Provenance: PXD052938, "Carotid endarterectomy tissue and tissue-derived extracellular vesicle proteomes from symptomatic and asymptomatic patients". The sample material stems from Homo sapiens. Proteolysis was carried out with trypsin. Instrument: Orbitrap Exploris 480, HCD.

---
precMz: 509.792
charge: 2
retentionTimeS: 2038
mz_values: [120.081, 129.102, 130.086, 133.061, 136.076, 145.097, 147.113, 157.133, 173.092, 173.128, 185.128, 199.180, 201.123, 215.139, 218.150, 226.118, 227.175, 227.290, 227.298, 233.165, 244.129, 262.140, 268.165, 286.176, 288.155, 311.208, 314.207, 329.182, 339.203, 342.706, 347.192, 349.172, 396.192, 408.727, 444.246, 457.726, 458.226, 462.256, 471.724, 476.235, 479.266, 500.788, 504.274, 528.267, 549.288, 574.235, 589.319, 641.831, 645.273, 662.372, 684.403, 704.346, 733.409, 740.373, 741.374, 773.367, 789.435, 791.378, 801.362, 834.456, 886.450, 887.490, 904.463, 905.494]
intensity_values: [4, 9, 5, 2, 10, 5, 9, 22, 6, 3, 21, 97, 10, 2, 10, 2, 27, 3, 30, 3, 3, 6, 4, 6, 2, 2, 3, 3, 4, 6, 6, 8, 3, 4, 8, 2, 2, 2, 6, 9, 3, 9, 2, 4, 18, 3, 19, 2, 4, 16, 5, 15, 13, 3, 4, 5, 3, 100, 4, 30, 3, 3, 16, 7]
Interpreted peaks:
129.10 y1-H2O
130.09 y1-NH3
147.11 y1
157.13 a2
185.13 b2
268.17 b3-H2O
286.18 b3
408.73 y8-H2O(2+)
500.79 prec-H2O(2+)
733.41 y7
834.46 y8
Potential peptides:
1. AITSTLADVK (prob. 0.80)
2. AITSTLAVDK (prob. 0.05)
Two adjacent residues could be the other way round.
Measured neutral mass: 1017.569 Da